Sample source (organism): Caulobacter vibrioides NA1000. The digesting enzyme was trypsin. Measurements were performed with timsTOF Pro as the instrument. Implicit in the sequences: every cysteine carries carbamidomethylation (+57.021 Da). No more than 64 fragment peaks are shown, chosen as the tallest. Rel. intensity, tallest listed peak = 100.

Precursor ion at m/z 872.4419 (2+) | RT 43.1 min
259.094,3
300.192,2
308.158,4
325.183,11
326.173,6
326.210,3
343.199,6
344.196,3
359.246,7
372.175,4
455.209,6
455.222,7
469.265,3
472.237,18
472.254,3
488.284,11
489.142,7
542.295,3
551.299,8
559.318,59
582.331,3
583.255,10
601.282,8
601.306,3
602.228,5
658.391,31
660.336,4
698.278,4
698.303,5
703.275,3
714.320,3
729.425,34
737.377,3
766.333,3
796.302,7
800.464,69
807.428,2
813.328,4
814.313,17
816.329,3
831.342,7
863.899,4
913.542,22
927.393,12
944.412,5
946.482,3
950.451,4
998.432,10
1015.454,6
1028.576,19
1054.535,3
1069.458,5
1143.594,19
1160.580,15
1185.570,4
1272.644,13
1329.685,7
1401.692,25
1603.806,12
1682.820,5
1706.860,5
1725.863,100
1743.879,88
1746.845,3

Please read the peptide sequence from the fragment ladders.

Converting the precursor at m/z 872.4419 (2+) to neutral mass gives 1742.869 Da.

y ladder, starting at 19.018 for water plus a proton, read from the C-terminus:
y ion 359.246: +340.228 = a gap, left open
y ion 488.284: +129.038 = E
y ion 559.318: +71.034 = A
y ion 658.391: +99.073 = V
y ion 729.425: +71.034 = A
y ion 800.464: +71.039 = A
y ion 913.542: +113.078 = L/I
y ion 1028.576: +115.034 = D
y ion 1143.594: +115.018 = D
y ion 1272.644: +129.050 = E
y ion 1401.692: +129.048 = E
Whole peptide (MH+) minus the last y ion: 342.18 = a gap that may be R + W (this step gives no order)

Beginning at a proton (1.007), read the b ions from the N-terminus:
b ion 343.199: +342.192 = a gap that may be R + W (this step gives no order)
b ion 472.237: +129.038 = E
b ion 601.282: +129.045 = E
b ion 831.342: +230.060 = perhaps D + D
b ion 944.412: +113.070 = L/I
b ion 1015.454: +71.042 = A
b ion 1185.570: +170.116 = a gap that may be A + V, or G + L/I (this step gives no order)

So far the sequence reads <342.192>EEDDLAAVAE<340.228>, with masses in place of the unread parts. Each L may be isoleucine.

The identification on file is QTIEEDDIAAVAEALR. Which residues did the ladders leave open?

Gap 342.192 -> QTI (342.190)
Gap 340.228 -> ALR (340.222)
Whole peptide: calculated 1742.869 Da, measured 1742.869.

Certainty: 99%
Annotated peaks: 259.094 int EE | 325.183 b3-H2O | 326.173 b3-NH3 | 343.199 b3 | 359.246 y3 | 372.175 int IEE | 455.209 b4-NH3 | 472.237 b4 | 488.284 y4 | 542.295 y5-NH3 | 559.318 y5 | 601.282 b5 | 658.391 y6 | 698.303 b6-H2O | 729.425 y7 | 800.464 y8 | 813.328 b7-H2O | 814.313 b7-NH3 | 831.342 b7 | 913.542 y9 | 927.393 b8-NH3 | 944.412 b8 | 998.432 b9-NH3 | 1015.454 b9 | 1028.576 y10 | 1069.458 b10-NH3 | 1143.594 y11 | 1185.570 b11 | 1272.644 y12 | 1401.692 y13 | 1743.879 precursor